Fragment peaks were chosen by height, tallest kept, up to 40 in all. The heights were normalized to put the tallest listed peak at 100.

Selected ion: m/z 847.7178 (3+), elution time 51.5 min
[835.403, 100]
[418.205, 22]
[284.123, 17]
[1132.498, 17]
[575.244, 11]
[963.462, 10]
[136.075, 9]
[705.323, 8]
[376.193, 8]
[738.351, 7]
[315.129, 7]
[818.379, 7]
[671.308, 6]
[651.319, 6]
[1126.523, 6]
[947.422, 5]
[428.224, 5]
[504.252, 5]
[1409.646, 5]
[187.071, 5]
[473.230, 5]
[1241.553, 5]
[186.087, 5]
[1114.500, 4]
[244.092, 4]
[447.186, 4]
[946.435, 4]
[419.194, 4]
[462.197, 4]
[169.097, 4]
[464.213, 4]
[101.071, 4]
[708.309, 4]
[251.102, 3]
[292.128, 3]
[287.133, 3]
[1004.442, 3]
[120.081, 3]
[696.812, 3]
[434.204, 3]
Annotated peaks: y4 376.193, y5 504.252, y6 651.319, y7 738.351, y8 835.403, y8(2+) 418.205, y9 963.462, y10 1126.523, y11 1241.553, y13 1409.646, y13(2+) 705.323, b3 186.087, b4 315.129, b5 462.197, b9 947.422, b10 1004.442, b12 1132.498, b15(2+) 708.309, y8-NH3 818.379, y9-NH3 946.435, y9-H2O(2+) 473.230, y13-NH3(2+) 696.812, a2 101.071, a4 287.133, a5 434.204, internal AP 169.097, internal GE 187.071, internal GGE 244.092, internal PAD 284.123, internal YQ 292.128, internal K[GG]GGA 428.224, internal PADY 447.186, internal PADYQ 575.244, immonium F 120.081, immonium Y 136.075
Peptide candidates:
1) AGGEFGGEK[GG]GGAPADYQPSFQGSGR (0.99)
Modifications: a diglycine remnant of ubiquitin on K9
Precursor error: -0.0 ppm
Bonds covered: 14 of 24
Precursor neutral mass: 2540.132 Da
Residues whose order the peaks leave open: A1-G3, G6-K9, G11-A12, P13-A14, G22-R25

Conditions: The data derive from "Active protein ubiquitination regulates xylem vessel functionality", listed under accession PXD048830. The sample was prepared from Arabidopsis thaliana. Digestion protease: trypsin. How were the spectra acquired? On Q Exactive Plus, using HCD.